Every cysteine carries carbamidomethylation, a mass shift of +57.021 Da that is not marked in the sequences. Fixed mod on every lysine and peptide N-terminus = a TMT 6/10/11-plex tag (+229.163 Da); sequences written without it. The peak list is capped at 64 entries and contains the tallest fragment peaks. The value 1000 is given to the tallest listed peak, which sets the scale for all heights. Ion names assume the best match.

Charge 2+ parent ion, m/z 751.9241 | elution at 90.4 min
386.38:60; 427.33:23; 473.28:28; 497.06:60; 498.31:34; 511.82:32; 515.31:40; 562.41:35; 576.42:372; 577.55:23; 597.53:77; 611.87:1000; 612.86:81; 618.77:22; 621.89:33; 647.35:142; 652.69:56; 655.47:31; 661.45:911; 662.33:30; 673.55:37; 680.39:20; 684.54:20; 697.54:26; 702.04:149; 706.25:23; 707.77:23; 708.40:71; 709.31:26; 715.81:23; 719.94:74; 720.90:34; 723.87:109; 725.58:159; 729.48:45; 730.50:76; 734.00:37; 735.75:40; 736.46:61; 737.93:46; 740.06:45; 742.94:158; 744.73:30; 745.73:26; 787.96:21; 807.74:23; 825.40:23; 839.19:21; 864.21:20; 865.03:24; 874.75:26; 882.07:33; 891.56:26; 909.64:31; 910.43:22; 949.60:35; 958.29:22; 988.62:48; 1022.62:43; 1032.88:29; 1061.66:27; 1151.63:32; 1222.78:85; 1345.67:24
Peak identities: b1 386.38 | b2-17 498.31 | b2 515.31 | b8(2+) 576.42 | b9(2+) 611.87 | b10(2+) 661.45 | a4 697.54 | b4-17 708.40 | b4-17 13C 709.31 | b4 725.58 | parent-18(2+) 742.94 | b6 909.64 | y9 988.62 | b7 1022.62 | b8 1151.63 | b9 1222.78
Match: REPLPSLEAVY 99%
Elemental formula: C66[13C]4H112N15[15N]O20
Precursor error: -0.5 ppm
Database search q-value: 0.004
Order taken from the database: P3-L4, P5-S6

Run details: The sample is from Homo sapiens. Sample details: fraction: 17. Protease: trypsin. Run on Orbitrap Fusion Lumos, fragmented with CID. Fragments were measured at unit resolution, so match them within 0.5 m/z.